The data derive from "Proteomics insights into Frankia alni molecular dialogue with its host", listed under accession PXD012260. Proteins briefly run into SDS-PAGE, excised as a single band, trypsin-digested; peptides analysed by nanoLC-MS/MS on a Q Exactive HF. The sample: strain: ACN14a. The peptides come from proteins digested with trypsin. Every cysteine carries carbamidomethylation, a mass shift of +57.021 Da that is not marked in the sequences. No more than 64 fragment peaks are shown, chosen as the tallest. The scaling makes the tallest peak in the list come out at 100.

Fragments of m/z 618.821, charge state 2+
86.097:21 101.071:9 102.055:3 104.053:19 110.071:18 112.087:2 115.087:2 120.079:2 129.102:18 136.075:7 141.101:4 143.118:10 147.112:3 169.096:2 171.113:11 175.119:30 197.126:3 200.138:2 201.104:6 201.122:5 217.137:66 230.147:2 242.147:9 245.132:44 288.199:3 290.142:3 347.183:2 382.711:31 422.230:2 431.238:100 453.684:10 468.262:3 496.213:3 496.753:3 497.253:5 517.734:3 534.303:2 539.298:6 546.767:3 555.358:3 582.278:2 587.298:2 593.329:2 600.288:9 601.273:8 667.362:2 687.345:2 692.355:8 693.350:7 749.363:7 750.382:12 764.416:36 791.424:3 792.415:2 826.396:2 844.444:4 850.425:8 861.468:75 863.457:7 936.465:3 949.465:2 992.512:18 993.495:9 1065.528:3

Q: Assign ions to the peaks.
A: [(175.119, "y1"), (468.262, "y4"), (667.362, "y6"), (764.416, "y7"), (382.711, "y7²⁺"), (861.468, "y8"), (431.238, "y8²⁺"), (992.512, "y9"), (496.753, "y9²⁺"), (245.132, "b2"), (844.444, "y8-NH3"), (217.137, "a2"), (86.097, "L/I immonium"), (101.071, "Q immonium"), (104.053, "M immonium"), (110.071, "H immonium"), (112.087, "R-NH3 immonium")]

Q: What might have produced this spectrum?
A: MIMPPQAHGVR
Reliability: 99%

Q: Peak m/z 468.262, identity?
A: The signal at m/z 468.262 is annotated y4: the last 4 residues (HGVR), charge 1+.

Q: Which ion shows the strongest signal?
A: The peak at m/z 431.238 is the ion y8²⁺, which here means the last 8 residues (PPQAHGVR), charge 2+.